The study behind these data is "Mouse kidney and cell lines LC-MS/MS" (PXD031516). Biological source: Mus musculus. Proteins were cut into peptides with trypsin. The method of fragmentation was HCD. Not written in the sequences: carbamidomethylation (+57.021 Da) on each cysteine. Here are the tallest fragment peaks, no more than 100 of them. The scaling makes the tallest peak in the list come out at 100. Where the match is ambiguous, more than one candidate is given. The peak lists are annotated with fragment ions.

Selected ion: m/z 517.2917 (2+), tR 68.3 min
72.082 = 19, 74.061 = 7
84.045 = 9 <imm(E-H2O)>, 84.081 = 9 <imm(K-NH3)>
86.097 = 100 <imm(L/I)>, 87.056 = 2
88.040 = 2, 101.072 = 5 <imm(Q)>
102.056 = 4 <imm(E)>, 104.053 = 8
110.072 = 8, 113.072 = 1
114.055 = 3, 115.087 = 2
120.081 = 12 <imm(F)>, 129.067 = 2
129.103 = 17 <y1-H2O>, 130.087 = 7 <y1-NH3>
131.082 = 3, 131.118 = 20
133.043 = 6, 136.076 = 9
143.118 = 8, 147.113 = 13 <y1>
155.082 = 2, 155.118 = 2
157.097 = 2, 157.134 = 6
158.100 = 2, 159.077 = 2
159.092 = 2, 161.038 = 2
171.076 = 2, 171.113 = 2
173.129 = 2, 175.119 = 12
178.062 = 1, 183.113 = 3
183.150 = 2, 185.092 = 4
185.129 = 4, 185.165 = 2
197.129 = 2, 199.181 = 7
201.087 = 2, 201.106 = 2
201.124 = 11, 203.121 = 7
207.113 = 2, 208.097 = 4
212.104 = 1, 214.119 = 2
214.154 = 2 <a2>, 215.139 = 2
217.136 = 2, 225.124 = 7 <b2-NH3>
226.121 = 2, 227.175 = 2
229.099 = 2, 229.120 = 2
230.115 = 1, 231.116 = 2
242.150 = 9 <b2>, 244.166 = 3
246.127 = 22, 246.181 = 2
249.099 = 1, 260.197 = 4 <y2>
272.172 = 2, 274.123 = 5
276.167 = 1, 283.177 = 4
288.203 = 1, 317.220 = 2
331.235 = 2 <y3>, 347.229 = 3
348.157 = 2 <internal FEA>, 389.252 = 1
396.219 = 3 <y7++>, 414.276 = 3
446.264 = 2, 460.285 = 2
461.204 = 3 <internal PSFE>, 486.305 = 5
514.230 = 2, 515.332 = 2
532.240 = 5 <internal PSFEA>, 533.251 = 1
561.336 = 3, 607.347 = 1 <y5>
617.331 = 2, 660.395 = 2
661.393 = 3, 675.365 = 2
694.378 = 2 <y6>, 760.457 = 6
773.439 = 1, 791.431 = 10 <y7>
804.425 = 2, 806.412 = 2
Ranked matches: {"LQPSFEALK at M+1": "probable", "CIVNSISLK": "outside chance"}
Another sequence also explains some of the peaks.
Modifications: none
Elemental formula: C48H77N11O14
Calculated monoisotopic mass: 1031.5651 Da
Bonds covered: 6 of 8
Observed mass: 1032.569 Da (M+1 peak)
Residues the ladder does not order: L1-Q2, F5-E6